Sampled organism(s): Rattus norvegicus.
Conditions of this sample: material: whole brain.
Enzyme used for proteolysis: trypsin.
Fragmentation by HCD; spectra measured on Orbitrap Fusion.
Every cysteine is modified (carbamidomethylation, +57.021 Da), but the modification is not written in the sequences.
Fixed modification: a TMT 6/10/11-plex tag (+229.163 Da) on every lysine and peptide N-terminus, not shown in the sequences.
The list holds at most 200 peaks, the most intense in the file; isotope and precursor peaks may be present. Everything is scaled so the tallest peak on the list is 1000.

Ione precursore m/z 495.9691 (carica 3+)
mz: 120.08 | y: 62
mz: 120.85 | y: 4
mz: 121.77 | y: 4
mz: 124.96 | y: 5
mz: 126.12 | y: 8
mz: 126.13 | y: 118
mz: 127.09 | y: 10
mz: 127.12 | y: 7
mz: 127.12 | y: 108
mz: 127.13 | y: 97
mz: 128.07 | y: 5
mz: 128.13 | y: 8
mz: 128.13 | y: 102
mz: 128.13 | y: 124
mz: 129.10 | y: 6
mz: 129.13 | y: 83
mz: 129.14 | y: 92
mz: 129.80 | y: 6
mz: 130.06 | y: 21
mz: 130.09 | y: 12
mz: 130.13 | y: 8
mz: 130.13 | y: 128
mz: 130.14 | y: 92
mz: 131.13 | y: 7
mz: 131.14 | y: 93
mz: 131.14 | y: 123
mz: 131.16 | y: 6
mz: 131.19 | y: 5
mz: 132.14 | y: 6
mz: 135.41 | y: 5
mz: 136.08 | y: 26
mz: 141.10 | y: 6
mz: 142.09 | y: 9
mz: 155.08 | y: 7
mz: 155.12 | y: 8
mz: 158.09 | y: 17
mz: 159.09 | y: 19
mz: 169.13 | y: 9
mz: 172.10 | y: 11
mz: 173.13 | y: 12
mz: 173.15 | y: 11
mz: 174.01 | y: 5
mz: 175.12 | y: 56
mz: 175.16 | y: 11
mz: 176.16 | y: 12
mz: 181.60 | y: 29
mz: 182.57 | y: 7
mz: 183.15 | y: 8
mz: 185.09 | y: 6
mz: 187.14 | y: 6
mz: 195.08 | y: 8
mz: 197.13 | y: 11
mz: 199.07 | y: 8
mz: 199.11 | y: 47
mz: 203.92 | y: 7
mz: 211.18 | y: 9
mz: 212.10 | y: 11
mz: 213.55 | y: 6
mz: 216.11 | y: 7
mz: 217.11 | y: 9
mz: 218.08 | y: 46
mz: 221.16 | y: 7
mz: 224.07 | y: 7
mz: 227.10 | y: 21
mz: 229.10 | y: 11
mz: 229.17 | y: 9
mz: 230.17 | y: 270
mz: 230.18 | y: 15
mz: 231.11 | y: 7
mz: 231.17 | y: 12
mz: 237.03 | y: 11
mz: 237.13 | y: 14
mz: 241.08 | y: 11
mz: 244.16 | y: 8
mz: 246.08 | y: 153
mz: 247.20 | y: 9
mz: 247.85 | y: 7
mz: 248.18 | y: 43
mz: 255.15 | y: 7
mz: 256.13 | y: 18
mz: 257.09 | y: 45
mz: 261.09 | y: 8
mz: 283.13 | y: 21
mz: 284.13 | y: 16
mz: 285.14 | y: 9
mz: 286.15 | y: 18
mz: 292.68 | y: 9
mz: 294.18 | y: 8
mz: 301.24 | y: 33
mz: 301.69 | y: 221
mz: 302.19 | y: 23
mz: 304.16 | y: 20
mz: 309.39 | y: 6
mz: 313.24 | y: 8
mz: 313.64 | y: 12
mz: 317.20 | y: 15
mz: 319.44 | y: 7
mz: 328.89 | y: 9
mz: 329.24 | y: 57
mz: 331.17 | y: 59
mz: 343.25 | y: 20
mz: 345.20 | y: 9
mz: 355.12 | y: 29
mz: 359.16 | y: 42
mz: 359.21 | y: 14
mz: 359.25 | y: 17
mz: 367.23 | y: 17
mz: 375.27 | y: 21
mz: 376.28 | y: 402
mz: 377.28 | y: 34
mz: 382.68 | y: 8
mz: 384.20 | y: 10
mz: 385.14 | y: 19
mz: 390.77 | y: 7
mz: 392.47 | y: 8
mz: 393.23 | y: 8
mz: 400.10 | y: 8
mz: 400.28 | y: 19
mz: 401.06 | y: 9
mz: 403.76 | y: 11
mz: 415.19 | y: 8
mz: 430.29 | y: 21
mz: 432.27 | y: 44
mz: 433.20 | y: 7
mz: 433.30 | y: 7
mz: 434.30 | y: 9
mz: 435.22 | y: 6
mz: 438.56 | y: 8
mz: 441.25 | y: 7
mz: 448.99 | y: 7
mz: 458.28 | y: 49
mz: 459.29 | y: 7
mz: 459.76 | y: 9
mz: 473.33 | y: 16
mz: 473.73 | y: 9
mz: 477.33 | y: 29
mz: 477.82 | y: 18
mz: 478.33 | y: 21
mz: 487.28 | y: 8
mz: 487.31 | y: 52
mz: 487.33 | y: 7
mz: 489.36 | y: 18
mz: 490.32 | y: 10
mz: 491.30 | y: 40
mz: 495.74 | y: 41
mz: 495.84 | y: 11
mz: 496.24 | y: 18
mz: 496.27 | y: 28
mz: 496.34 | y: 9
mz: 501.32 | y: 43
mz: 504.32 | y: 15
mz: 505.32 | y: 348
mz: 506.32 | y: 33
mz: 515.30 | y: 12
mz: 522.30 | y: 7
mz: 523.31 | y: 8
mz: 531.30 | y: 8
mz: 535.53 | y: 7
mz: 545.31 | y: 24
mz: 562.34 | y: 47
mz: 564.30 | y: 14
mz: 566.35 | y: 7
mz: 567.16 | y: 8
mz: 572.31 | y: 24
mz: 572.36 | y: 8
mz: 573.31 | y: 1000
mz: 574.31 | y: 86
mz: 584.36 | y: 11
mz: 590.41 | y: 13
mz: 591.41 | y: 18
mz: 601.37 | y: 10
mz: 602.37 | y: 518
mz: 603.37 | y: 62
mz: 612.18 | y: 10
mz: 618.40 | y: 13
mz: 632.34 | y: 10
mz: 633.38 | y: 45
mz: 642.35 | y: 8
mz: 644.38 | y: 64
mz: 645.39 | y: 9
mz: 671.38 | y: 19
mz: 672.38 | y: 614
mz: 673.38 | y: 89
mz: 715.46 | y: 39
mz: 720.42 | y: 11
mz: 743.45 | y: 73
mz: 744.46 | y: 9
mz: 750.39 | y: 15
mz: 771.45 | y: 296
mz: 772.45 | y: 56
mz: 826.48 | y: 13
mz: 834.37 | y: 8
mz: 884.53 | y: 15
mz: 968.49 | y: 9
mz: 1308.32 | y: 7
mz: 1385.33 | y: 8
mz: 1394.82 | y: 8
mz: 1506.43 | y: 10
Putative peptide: VEDVVLPEK
Chance of being right: 0.99
Close rivals: none in contention
Elemental formula: C62[13C]8H118N12[15N]2O20
Calculated mass: 1484.8856 Da
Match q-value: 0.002
Neutral mass: 1484.885 Da
Residues whose order the peaks leave open: none
Assigned peaks:
573.31  b3
672.38  b4
602.37  y3
376.28  y1
505.32  y2
771.45  b5
230.17  intact tag
301.69  y3^2
130.13  reporter ion
128.13  reporter ion
131.14  reporter ion
126.13  reporter ion
127.12  reporter ion
128.13  reporter ion
127.13  reporter ion
131.14  reporter ion
130.14  reporter ion
129.14  reporter ion
673.38  b4 13C
574.31  b3 13C
129.13  reporter ion
743.45  p^2
644.38  a4
603.37  y3 13C
329.24  b1
772.45  b5 13C
487.31  y2-H2O
458.28  b2
199.11  internal PE-CO
715.46  y4
377.28  y1 13C
301.24  a1
506.32  y2 13C
545.31  a3
302.19  y3^2 13C
227.10  internal PE
430.29  a2
359.25  y1-NH3
884.53  b6
231.17  intact tag 13C
584.36  y3-H2O
645.39  a4 13C
292.68  y3-H2O^2
130.13  reporter ion
128.13  reporter ion
244.16  y2-H2O^2
126.12  reporter ion
127.12  reporter ion
459.29  b2 13C
131.13  reporter ion